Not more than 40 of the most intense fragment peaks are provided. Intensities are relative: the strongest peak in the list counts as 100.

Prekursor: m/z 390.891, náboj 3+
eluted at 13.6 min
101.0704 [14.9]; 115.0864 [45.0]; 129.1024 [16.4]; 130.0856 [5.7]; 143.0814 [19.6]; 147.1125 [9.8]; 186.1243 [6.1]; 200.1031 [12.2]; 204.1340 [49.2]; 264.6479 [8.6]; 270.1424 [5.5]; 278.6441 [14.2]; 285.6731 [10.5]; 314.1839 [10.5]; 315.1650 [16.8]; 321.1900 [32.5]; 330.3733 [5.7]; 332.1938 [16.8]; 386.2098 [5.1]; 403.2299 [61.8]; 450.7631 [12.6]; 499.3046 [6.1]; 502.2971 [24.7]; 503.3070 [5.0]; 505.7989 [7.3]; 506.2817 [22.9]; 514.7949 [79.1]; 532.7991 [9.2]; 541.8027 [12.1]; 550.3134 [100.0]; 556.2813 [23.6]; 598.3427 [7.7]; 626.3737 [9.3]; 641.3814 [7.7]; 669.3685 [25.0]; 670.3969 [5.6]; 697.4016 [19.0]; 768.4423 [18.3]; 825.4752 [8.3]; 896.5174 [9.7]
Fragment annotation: 147.1125 [y1] | 204.1340 [y2] | 332.1938 [y3] | 403.2299 [y4] | 502.2971 [y5] | 450.7631 [y8++] | 514.7949 [y9++] | 550.3134 [y10++] | 143.0814 [b2] | 556.2813 [b5] | 278.6441 [b5++] | 669.3685 [b6] | 768.4423 [b7] | 129.1024 [y1-H2O] | 130.0856 [y1-NH3] | 186.1243 [y2-H2O] | 314.1839 [y3-H2O] | 315.1650 [y3-NH3] | 506.2817 [y9-NH3++] | 541.8027 [y10-NH3++] | 115.0864 [a2] | 200.1031 [int(AQ)] | 101.0704 [immonium Q]
First choice: AAQRELVAQGK - 99%
Molecular formula: C49H87N17O16
Calculated monoisotopic mass: 1169.6517 Da
Explained intensity: 79%
Bond coverage: 9 of 10
Measured neutral mass: 1169.651 Da
Residues whose order the peaks leave open: R4-E5

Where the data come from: Species of origin: Homo sapiens. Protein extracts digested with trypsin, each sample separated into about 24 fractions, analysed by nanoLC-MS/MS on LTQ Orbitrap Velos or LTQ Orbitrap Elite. Ion dissociation was performed by HCD.